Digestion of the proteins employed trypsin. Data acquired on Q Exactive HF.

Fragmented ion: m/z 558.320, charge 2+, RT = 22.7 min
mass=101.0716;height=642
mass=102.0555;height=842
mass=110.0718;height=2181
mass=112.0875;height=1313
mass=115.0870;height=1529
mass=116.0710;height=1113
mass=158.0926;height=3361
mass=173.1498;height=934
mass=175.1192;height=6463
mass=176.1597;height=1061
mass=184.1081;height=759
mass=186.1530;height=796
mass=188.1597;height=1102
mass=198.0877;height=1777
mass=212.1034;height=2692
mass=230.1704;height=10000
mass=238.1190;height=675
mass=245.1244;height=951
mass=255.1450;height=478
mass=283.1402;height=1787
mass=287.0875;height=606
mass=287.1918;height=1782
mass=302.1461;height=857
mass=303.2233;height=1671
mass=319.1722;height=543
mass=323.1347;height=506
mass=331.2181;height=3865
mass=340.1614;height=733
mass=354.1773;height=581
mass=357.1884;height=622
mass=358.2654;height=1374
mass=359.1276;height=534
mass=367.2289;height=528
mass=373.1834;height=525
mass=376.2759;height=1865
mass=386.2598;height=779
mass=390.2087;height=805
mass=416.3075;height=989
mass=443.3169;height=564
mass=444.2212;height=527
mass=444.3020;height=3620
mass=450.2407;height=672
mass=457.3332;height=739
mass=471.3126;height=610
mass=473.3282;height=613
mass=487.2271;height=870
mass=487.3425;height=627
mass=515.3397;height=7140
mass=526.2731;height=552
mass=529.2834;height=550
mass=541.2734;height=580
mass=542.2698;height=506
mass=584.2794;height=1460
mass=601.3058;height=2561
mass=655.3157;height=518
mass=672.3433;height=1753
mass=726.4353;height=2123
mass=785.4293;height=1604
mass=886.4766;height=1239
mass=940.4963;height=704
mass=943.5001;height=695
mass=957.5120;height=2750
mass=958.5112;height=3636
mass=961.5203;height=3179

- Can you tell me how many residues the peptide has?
  Length: 9 residues.

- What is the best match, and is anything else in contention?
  {"(tmt)-TIAPNAGSR": "strong"}

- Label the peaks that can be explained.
  - 175.12: y1
- 319.17: y3
- 390.21: y4
- 601.31: y6
- 672.34: y7
- 785.43: y8
- 331.22: b1
- 444.30: b2
- 515.34: b3
- 726.44: b5
- 158.09: y1-NH3
- 245.12: y2-NH3
- 302.15: y3-NH3
- 373.18: y4-NH3
- 487.23: y5-NH3
- 584.28: y6-NH3
- 655.32: y7-NH3
- 303.22: a1
- 416.31: a2
- 487.34: a3
- 184.11: int. PN-CO
- 212.10: int. PN
- 283.14: int. APN
- 340.16: int. PNAG
- 354.18: int. APNA
- 112.09: imm R-NH3
- 230.17: intact tag

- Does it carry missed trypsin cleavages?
  Zero missed sites.

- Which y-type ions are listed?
  y1, y3, y4, y6, y7 and y8.

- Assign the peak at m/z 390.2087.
  m/z 390.2087: y4, the last 4 residues (AGSR), charge 1+.

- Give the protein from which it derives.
  Peroxisomal multifunctional enzyme type 2 (Hsd17b4, P51660), residues 191 to 199.